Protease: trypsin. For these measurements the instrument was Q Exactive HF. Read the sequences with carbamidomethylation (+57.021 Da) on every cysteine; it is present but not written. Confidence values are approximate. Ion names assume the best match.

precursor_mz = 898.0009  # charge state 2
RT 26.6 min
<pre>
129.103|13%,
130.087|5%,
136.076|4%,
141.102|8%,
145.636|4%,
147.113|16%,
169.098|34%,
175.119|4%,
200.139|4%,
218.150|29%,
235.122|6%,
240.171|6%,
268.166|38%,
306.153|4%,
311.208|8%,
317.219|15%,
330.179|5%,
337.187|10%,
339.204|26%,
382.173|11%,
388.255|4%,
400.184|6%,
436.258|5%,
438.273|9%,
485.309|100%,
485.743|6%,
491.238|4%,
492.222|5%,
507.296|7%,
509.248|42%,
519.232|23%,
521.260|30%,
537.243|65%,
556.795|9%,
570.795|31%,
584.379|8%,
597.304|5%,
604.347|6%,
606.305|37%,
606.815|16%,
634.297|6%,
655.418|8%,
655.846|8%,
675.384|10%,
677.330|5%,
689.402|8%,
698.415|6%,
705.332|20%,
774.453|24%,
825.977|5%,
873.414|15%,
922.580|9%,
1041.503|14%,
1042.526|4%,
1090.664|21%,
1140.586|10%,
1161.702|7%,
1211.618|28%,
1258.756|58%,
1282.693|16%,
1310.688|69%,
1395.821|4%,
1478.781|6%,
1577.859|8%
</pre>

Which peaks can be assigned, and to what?
- y1+, 147.11
- y2+, 218.15
- y3+, 317.22
- y4+, 388.26
- y5+, 485.31
- y6+, 584.38
- y7+, 655.42
- y10+, 922.58
- y12+, 1090.66
- y13+, 1161.70
- y14+, 1258.76
- y15+, 1395.82
- y15++, 698.42
- y18++, 825.98
- b5+, 400.18
- b6+, 537.24
- b7+, 634.30
- b8+, 705.33
- b10+, 873.41
- b11++, 485.74
- b12+, 1041.50
- b12++, 521.26
- b13+, 1140.59
- b13++, 570.80
- b14+, 1211.62
- b15+, 1310.69
- b15++, 655.85
- b17+, 1478.78
- b18+, 1577.86
- y1-H2O+, 129.10
- y1-NH3+, 130.09
- y2-H2O+, 200.14
- b5-H2O+, 382.17
- b6-H2O+, 519.23
- b14-H2O++, 597.30
- a6+, 509.25
- a7+, 606.31
- a15+, 1282.69
- internal-PA-CO, 141.10
- internal-PA, 169.10
- internal-HP, 235.12
- internal-PAV, 268.17
- internal-PAPA, 337.19
- internal-APAV, 339.20
- internal-PAPAV, 436.26
- internal-PAVAV, 438.27
- internal-PAPAVA, 507.30

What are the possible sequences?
{"SGPSAHPAPAPAVAVPAVAK": 0.99}

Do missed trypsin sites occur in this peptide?
Missed cleavages: none.

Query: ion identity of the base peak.
At m/z 485.309 the ion is y5+, which denotes the last 5 residues (PAVAK), charge 1+.

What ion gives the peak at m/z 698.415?
The peak at m/z 698.415 is the ion y15++, which here means the last 15 residues (HPAPAPAVAVPAVAK), charge 2+.